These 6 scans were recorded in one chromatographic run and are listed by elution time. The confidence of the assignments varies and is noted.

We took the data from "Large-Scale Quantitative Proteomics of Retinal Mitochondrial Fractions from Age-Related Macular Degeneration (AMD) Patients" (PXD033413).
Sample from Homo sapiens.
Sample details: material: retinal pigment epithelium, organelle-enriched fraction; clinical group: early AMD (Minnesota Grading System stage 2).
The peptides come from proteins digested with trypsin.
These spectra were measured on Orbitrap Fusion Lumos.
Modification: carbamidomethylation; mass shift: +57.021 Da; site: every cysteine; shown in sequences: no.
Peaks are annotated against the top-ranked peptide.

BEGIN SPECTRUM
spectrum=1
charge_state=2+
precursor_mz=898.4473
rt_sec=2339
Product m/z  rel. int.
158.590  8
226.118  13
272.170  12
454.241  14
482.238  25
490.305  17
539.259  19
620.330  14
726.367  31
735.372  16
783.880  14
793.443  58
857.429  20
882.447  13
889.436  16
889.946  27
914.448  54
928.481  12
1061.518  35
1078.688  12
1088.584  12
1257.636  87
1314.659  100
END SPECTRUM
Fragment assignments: 1314.659 = y12; 1257.636 = y11; 914.448 = y8; 1061.518 = y9; 726.367 = y13²⁺; 889.946 = p-NH3²⁺; 482.238 = b4; 857.429 = y7; 539.259 = b5; 735.372 = b7; 889.436 = p-H2O²⁺; 454.241 = a4; 783.880 = y14²⁺; 620.330 = y11-H2O²⁺; 882.447 = b8; 272.170 = y2
Ranking:
* TKDHGPVFGPCSQLPR - 0.99
Modifications: only the fixed ones | Formula: C78H122N24O23S | Error: -1.9 ppm | Share of listed intensity explained: 79% | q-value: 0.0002

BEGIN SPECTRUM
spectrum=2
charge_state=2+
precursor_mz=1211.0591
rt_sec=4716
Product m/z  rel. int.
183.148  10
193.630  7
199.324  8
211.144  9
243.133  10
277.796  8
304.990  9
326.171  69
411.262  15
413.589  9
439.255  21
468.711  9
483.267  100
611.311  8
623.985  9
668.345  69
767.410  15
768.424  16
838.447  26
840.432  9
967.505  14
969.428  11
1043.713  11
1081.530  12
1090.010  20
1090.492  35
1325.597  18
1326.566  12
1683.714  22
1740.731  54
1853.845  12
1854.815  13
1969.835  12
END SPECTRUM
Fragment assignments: 483.267 = y5; 668.345 = y7; 326.171 = internal PLD; 1740.731 = y18; 838.447 = y9; 1683.714 = y17; 439.255 = internal PLDL; 1090.010 = y22²⁺; 1325.597 = y13; 767.410 = y8; 967.505 = y10; 1081.530 = y11; 1853.845 = y19; 183.148 = internal PL-CO; 243.133 = b2; 211.144 = internal PL
Ranking:
* LEPLDLGGGDEDENEAVGQPGGPR - 0.90
Modifications: none | Formula: C100H157N29O41 | Error: -2.3 ppm | Share of listed intensity explained: 70% | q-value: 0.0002

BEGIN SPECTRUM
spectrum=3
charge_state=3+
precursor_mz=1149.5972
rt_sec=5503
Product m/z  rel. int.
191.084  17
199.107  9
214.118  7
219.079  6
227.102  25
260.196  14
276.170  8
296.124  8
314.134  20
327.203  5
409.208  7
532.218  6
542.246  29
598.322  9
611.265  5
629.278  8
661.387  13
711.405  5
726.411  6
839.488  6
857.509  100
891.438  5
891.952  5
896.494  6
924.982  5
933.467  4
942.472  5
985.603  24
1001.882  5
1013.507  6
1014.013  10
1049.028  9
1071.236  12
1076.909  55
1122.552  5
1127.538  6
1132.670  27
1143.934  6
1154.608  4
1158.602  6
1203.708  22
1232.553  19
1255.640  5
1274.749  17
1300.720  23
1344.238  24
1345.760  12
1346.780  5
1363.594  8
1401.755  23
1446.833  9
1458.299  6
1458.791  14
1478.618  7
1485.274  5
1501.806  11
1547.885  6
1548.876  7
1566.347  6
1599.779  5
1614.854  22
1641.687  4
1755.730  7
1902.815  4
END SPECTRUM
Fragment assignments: 857.509 = y9; 1076.909 = y33³⁺; 542.246 = internal PESLD; 1132.670 = y11; 227.102 = internal PE; 1344.238 = y28²⁺; 985.603 = y10; 1300.720 = y27²⁺; 1401.755 = y29²⁺; 1203.708 = y12; 1614.854 = y33²⁺; 314.134 = internal PES; 1274.749 = y13; 191.084 = a2; 1458.791 = y30²⁺ isotope; 260.196 = y2; 661.387 = y7; 1501.806 = y31²⁺; 199.107 = internal PT; 629.278 = internal PESLDS; 296.124 = internal PES-H2O; 276.170 = internal FK; 214.118 = internal AAA; 219.079 = b2; 1458.299 = y30²⁺; 1143.934 = p-NH3³⁺; 839.488 = y9-H2O; 1566.347 = y32²⁺; 1122.552 = b23²⁺
Ranking:
* SMPESLDSPTSGR(+14.02)P(+15.99)GVTSLTAAAAFKPVGSTGVIK - 0.35

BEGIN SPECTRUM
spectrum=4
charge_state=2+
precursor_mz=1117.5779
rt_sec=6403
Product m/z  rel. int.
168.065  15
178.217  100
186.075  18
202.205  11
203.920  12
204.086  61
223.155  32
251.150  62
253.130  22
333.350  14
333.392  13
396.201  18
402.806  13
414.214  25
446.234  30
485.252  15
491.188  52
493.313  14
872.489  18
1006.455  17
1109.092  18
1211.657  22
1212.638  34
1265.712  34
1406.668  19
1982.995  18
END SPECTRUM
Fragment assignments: 251.150 = b2; 223.155 = a2; 446.234 = y4; 414.214 = b3; 396.201 = b3-H2O; 872.489 = y8; 1982.995 = y17; 1006.455 = b8; 485.252 = b4
Ranking:
* HLYAKDDYELIDVLVNNAK selected as M+1 - 0.90
Modifications: none | Formula: C101H157N25O32 | Share of listed intensity explained: 33% | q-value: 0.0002

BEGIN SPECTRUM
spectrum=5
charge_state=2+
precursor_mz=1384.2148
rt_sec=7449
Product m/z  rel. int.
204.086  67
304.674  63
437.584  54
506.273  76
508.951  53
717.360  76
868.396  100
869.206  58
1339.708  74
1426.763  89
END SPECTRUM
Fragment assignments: 1426.763 = y14; 506.273 = y4; 717.360 = b7; 1339.708 = y13
Ranking:
* SPGSIFQPQLADVSPGLPAAQAQPSFR selected as M+1 - 0.60

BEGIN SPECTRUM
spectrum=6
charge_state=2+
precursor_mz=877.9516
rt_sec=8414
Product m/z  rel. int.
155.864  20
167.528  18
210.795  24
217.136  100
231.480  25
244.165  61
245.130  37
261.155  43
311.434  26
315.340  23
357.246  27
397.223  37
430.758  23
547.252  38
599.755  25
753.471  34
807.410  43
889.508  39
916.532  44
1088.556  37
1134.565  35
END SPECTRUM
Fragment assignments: 217.136 = a2; 244.165 = y2; 916.532 = y7; 397.223 = internal PWI; 245.130 = b2; 753.471 = y6; 357.246 = y3
Ranking:
* MLGCTYLYPWILPK - 0.90
Modifications: only the fixed ones | Formula: C85H127N17O19S2 | Error: -2.8 ppm | Share of listed intensity explained: 45% | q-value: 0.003